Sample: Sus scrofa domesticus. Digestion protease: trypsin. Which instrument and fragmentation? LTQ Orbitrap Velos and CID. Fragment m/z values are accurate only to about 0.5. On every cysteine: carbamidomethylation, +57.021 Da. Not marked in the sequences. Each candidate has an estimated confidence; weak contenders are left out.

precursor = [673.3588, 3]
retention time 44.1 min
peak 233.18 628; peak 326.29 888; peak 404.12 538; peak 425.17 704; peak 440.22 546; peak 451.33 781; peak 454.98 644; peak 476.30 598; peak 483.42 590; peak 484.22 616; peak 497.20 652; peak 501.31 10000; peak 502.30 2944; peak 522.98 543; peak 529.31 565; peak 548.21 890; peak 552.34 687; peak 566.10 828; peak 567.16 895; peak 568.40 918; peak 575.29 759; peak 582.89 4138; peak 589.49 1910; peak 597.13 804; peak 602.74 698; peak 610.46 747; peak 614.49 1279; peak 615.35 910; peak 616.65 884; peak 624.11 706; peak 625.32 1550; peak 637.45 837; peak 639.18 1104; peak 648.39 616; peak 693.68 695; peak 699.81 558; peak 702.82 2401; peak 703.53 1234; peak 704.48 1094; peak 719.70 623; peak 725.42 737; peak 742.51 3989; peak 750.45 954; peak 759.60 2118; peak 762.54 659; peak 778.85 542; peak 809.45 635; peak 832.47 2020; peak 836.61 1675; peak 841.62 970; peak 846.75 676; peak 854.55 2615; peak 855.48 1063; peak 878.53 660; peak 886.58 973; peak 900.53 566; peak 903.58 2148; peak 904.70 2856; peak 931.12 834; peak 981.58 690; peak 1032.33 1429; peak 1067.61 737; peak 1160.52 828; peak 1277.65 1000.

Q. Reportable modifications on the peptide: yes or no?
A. No modifications to list.

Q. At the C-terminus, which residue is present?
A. R = arginine.

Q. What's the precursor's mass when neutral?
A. Result 2017.055 Da; calc: (m/z − 1.00728) × 3.

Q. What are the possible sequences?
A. PLDSRPSTPPEVQLPAASR - high, 99%

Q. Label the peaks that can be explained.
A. y5 501.31; y6 614.49; y7 742.51; y8 841.62; y10 1067.61; y11²⁺ 582.89; y17²⁺ 904.70; b3 326.29; b8 854.55; b9²⁺ 476.30; b11²⁺ 589.49; b12²⁺ 639.18; b13²⁺ 702.82; b14²⁺ 759.60; y5-H2O 483.42; b5-NH3 552.34; b6-H2O 648.39; b8-H2O 836.61; b14-H2O²⁺ 750.45; y5 13C 502.30; b8 13C 855.48

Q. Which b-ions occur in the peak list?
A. b3, b8, b9, b11, b12, b13 and b14.

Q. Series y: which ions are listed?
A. y5, y6, y7, y8, y10, y11 and y17.

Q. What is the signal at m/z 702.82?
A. The ion b13²⁺ gives the peak at m/z 702.82; it corresponds to the first 13 residues (PLDSRPSTPPEVQ), charge 2+.

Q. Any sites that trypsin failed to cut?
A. Count: 0.